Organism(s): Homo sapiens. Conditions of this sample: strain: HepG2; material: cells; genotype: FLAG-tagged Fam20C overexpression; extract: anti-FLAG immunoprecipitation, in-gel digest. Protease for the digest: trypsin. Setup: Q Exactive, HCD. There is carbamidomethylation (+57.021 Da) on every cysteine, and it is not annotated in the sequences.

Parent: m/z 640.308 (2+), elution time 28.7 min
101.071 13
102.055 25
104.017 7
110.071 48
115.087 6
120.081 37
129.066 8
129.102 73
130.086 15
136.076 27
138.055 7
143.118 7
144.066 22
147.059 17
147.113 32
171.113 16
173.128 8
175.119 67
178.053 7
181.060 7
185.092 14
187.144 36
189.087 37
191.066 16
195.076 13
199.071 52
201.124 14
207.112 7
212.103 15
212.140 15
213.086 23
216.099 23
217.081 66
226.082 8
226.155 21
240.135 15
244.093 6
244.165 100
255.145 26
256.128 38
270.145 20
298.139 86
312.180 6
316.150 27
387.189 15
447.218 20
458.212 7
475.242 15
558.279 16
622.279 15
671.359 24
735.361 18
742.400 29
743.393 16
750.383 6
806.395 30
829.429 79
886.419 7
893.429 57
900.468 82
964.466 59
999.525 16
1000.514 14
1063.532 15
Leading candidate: DTVASALM(ox)YHR
Confidence in the match: very strong
Mods: oxidation on M8 | Matched intensity: 54% | Backbone bonds with an ion: 9 of 10 | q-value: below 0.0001 | Species: Homo sapiens | Precursor neutral mass: 1278.601 Da | Residues whose order the peaks leave open: D1-T2
What each peak is:
101.071 13 unassigned
102.055 25 unassigned
104.017 7 unassigned
110.071 48 imm H
115.087 6 unassigned
120.081 37 unassigned
129.066 8 unassigned
129.102 73 unassigned
130.086 15 unassigned
136.076 27 imm Y
138.055 7 unassigned
143.118 7 unassigned
144.066 22 unassigned
147.059 17 unassigned
147.113 32 unassigned
171.113 16 unassigned
173.128 8 unassigned
175.119 67 y1
178.053 7 unassigned
181.060 7 unassigned
185.092 14 unassigned
187.144 36 unassigned
189.087 37 a2
191.066 16 unassigned
195.076 13 unassigned
199.071 52 b2-H2O
201.124 14 unassigned
207.112 7 unassigned
212.103 15 unassigned
212.140 15 unassigned
213.086 23 unassigned
216.099 23 unassigned
217.081 66 b2
226.082 8 unassigned
226.155 21 unassigned
240.135 15 unassigned
244.093 6 unassigned
244.165 100 unassigned
255.145 26 unassigned
256.128 38 unassigned
270.145 20 unassigned
298.139 86 b3-H2O
312.180 6 y2
316.150 27 b3
387.189 15 b4
447.218 20 y7++
458.212 7 y3-NH3
475.242 15 y3
558.279 16 y4-CH4SO
622.279 15 y4
671.359 24 y5-CH4SO
735.361 18 y5
742.400 29 y6-CH4SO
743.393 16 unassigned
750.383 6 unassigned
806.395 30 y6
829.429 79 y7-CH4SO
886.419 7 unassigned
893.429 57 y7
900.468 82 y8-CH4SO
964.466 59 y8
999.525 16 unassigned
1000.514 14 unassigned
1063.532 15 y9